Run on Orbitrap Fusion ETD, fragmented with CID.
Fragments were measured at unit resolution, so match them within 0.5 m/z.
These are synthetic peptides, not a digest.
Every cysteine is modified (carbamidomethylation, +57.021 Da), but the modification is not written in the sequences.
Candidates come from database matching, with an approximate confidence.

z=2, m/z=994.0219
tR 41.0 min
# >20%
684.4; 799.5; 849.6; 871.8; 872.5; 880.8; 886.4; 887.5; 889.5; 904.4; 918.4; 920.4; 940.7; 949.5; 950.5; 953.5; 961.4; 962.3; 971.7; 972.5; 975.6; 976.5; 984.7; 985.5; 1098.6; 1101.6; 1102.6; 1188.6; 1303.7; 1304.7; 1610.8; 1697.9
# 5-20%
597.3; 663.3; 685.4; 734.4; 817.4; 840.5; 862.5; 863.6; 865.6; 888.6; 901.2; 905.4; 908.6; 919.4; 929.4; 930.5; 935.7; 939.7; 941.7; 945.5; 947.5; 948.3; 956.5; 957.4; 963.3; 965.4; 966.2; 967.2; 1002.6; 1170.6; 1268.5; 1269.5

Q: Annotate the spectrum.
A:
- 684.4: y7
- 799.5: y8 +D
- 886.4: y9 +S
- 1098.6: y11 +LV
- 880.8: y17²⁺
- 889.5: b8
- 1002.6: b9 +L
- 1101.6: b10 +V
- 1188.6: b11 +S
- 1303.7: b12 +D
- 1610.8: b15 +PPL
- 1697.9: b16 +S
- 849.6: b16²⁺
- 1170.6: b11-H2O
- 984.7: p-H2O²⁺
- 685.4: y7 isotope
- 887.5: y9 isotope
- 1102.6: b10 isotope
- 1304.7: b12 isotope

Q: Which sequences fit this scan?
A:
  ILPEEHAVLVSDPPLSPSS - 0.99

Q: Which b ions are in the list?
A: b8, b9, b10, b11, b12, b15 and b16.